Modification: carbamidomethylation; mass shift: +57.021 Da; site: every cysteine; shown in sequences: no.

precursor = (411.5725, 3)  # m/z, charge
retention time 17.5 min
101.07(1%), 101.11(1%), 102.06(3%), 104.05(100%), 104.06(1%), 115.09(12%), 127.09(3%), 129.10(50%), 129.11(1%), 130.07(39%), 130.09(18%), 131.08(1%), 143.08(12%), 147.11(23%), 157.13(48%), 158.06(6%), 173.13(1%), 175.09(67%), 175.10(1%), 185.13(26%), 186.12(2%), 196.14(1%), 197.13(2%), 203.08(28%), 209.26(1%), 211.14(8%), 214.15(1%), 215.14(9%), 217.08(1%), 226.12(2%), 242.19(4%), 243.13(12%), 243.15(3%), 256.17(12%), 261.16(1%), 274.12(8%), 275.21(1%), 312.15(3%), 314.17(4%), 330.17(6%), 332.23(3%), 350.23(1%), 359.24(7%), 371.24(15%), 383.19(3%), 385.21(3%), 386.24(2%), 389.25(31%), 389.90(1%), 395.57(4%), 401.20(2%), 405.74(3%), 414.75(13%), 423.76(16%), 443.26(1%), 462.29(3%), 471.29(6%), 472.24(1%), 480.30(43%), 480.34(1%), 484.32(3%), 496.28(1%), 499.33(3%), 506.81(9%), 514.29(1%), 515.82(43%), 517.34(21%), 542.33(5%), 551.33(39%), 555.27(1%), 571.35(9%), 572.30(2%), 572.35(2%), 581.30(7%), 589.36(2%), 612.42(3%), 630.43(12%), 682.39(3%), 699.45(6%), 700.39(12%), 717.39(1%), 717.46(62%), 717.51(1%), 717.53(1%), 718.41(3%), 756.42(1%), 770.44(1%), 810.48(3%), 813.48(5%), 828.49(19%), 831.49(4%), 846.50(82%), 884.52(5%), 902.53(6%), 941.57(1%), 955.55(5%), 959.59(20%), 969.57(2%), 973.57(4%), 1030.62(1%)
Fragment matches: y1 (147.11); y2 (275.21); y3 (332.23); y4 (389.25); y5 (517.34); y6 (630.43); y7 (717.46); y7 2+ (359.24); y8 (846.50); y8 2+ (423.76); y9 (959.59); y9 2+ (480.30); y10 (1030.62); y10 2+ (515.82); y11 2+ (551.33); b2 (203.08); b3 (274.12); y1-H2O (129.10); y1-NH3 (130.09); y4-H2O (371.24); y7-H2O (699.45); y7-H2O 2+ (350.23); y8-H2O (828.49); y8-H2O 2+ (414.75); y9-H2O (941.57); y9-H2O 2+ (471.29); y10-H2O 2+ (506.81); y11-H2O 2+ (542.33); a2 (175.09); int AA-CO (115.09); int AA (143.08); int AL-CO (157.13); int AL (185.13); int KG (186.12); int LE-CO (215.14); int ES (217.08); int LK (242.19); int LE (243.13); int KGG (243.15); int AAL (256.17); int LES-H2O (312.15); int ALE (314.17); int LES (330.17); int AALE (385.21); int SLKG (386.24); int ALES (401.20); imm. K (101.11); imm. E (102.06); imm. M (104.05)
Peptide call: MAALESLKGGKK - 99%
Modifications: none; Molecular formula: C53H97N15O16S; Mass error: -0.1 ppm; Bond coverage: 11 of 11; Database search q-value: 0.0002; Protein match: Myomesin-1 (MYOM1, P52179); Protein's organism: Homo sapiens

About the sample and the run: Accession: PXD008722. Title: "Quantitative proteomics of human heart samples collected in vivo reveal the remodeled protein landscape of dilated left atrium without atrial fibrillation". The sample originates from Homo sapiens. The sample: material: right atrium biopsy; clinical group: mitral valve regurgitation; fraction: 4. Cleaved with trypsin. Acquisition details: instrument Q Exactive, fragmentation HCD.